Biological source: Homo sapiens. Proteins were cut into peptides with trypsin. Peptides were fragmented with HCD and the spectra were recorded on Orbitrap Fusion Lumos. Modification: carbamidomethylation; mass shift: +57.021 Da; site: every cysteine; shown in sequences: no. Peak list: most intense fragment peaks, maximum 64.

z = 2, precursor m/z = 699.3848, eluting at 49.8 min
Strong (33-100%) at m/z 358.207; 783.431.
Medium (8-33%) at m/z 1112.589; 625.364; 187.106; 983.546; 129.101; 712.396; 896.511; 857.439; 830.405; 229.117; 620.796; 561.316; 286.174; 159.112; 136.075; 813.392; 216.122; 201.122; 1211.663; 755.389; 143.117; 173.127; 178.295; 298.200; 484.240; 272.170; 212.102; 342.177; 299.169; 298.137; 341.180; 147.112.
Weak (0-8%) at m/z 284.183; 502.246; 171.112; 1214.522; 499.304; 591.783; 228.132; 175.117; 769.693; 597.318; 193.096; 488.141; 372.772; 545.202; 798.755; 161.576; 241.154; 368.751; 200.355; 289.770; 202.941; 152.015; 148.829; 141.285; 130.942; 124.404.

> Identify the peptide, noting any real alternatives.
SVVESIASPAVPNK, almost certain, 99%

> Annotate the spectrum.
y1+	147.11
y3+	358.21
y6+	625.36
y7+	712.40
y8+	783.43
y9+	896.51
y10+	983.55
y11+	1112.59
y12+	1211.66
b2+	187.11
b3+	286.17
b5+	502.25
y1-H2O+	129.10
y3-NH3+	341.18
b5-H2O+	484.24
b6-H2O+	597.32
b8-H2O+	755.39
a2+	159.11
internal-AV-CO	143.12
internal-AV	171.11
internal-SI-CO	173.13
internal-SI	201.12
internal-PN	212.10
internal-VE	229.12